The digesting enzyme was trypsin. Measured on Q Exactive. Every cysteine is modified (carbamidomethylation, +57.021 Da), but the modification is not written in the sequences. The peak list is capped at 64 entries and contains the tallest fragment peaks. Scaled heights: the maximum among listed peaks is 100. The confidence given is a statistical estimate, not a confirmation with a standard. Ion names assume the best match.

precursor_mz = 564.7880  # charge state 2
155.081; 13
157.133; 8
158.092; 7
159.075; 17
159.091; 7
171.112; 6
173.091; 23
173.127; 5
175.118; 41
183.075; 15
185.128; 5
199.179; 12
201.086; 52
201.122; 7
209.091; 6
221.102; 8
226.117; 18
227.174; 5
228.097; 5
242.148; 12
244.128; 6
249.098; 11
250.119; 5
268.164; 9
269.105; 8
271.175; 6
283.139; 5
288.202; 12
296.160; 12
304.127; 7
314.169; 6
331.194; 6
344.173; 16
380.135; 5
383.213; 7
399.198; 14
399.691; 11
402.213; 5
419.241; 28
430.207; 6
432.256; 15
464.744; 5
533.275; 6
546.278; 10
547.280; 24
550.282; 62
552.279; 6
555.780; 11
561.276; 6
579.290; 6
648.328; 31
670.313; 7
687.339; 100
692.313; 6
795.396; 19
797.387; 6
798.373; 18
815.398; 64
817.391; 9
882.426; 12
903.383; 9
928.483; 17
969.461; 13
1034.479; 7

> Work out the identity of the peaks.
157.133 -> int AI-CO; 158.092 -> y(1)-NH3; 173.091 -> a(2); 175.118 -> y(1); 183.075 -> b(2)-H2O; 185.128 -> int AI; 201.086 -> b(2); 242.148 -> int IQ; 269.105 -> int HM; 271.175 -> y(2)-NH3; 288.202 -> y(2); 296.160 -> b(3)-H2O; 314.169 -> b(3); 344.173 -> y(5)(2+); 399.691 -> y(6)-NH3(2+); 402.213 -> y(3)-NH3; 419.241 -> y(3); 464.744 -> y(7)(2+); 550.282 -> y(4); 555.780 -> precursor-H2O(2+); 561.276 -> b(5)-H2O; 579.290 -> b(5); 670.313 -> y(5)-NH3; 687.339 -> y(5); 692.313 -> b(6)-H2O; 798.373 -> y(6)-NH3; 815.398 -> y(6); 928.483 -> y(7)

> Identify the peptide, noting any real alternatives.
EAIQHMMIR
Estimated confidence: 0.99
Other contenders: none